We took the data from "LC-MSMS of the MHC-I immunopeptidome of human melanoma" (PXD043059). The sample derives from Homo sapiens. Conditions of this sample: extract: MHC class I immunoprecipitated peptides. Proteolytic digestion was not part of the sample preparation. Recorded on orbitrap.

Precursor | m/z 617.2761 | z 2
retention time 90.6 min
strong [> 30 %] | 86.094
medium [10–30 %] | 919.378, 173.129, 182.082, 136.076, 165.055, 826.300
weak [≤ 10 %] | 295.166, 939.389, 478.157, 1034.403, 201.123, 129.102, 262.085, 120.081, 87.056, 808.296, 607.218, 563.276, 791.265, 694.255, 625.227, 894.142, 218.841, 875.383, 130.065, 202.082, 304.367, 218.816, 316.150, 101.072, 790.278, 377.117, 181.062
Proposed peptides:
1) NM[Oxidation]DTFSNLLY | 0.99
Error: -0.6 ppm | Bonds covered: 7 of 9 | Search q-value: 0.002 | Source protein: Cell division cycle protein 23 homolog (CDC23, Q9UJX2) | Residues: 299-308 | Protein's organism: Homo sapiens | Observed mass: 1232.538 Da | Order not fixed by the main ion series: N1-M2, S6-N7
Interpreted peaks: 86.094 (immonium L/I) | 87.056 (a1) | 120.081 (immonium F) | 136.076 (immonium Y) | 182.082 (y1) | 202.082 (int(SN)) | 262.085 (b2) | 295.166 (y2) | 377.117 (b3) | 478.157 (b4) | 607.218 (b5-H2O) | 625.227 (b5) | 694.255 (b6-H2O) | 808.296 (b7-H2O) | 826.300 (b7) | 875.383 (b8-CH4SO) | 939.389 (b8)